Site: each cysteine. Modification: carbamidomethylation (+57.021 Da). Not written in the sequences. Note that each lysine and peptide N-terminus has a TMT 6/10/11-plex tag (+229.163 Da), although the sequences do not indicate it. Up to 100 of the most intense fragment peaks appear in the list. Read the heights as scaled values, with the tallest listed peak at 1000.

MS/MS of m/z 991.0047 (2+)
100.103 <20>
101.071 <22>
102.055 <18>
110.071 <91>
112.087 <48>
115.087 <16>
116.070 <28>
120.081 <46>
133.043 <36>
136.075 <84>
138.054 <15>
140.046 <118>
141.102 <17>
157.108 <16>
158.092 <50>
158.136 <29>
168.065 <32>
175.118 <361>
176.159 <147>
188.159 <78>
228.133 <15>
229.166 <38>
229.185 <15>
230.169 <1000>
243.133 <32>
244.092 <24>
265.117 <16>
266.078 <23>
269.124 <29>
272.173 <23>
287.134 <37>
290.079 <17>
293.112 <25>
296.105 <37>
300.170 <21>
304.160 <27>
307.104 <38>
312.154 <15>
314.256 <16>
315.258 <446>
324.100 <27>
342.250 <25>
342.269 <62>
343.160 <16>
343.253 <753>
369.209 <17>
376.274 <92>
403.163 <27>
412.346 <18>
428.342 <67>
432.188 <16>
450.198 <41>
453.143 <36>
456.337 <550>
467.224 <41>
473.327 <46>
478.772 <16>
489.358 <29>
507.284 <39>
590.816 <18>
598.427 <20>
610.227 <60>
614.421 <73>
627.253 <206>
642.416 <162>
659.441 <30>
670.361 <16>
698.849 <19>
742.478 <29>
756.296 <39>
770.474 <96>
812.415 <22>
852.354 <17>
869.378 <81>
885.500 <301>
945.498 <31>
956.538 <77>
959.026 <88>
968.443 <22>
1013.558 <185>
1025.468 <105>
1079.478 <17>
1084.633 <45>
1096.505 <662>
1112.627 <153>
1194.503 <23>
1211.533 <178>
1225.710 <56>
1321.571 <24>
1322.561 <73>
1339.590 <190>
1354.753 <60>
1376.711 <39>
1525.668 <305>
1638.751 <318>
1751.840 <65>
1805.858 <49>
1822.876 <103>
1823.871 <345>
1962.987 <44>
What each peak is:
- y1, 175.118
- y2, 304.160
- y3, 467.224
- y4, 627.253
- y5, 756.296
- y6, 869.378
- y7, 968.443
- y8, 1025.468
- y9, 1096.505
- y10, 1211.533
- y11, 1339.590
- y12, 1525.668
- y13, 1638.751
- b1, 343.253
- b2, 456.337
- b3, 642.416
- b4, 770.474
- b5, 885.500
- b6, 956.538
- b7, 1013.558
- b8, 1112.627
- b9, 1225.710
- b10, 1354.753
- y1-H2O, 157.108
- y1-NH3, 158.092
- y2-NH3, 287.134
- y3-NH3, 450.198
- y4-NH3, 610.227
- y6-NH3, 852.354
- y9-NH3, 1079.478
- y10-NH3, 1194.503
- y11-H2O, 1321.571
- y11-NH3, 1322.561
- a1, 315.258
- a2, 428.342
- a3, 614.421
- a4, 742.478
- a8, 1084.633
- AGV internal, 228.133
- LE internal, 243.133
- QD internal, 244.092
- YE-CO internal, 265.117
- LW-CO internal, 272.173
- EC internal, 290.079
- YE internal, 293.112
- CY-CO internal, 296.105
- LW internal, 300.170
- CY internal, 324.100
- DAGV internal, 343.160
- LEC internal, 403.163
- ECY internal, 453.143
- Q immonium, 101.071
- E immonium, 102.055
- R-NH3 immonium, 112.087
- C(cam) immonium, 133.043
- Y immonium, 136.075
- cleaved tag, 230.169
Top hit: ILWQDAGVLECYER
Estimated confidence: 99%
Alternatives: none in contention
Chemical formula: C86[13C]4H138N21[15N]O26S
Bond coverage: 13 of 13
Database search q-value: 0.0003
Organism: Nematostella vectensis
Order not fixed by the main ion series: none

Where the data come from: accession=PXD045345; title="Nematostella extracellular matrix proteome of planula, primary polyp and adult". The sample comes from Nematostella vectensis. Sample details: material: decellularized mesoglea (extracellular matrix). The proteins were cleaved with trypsin. Instrument used: Q Exactive.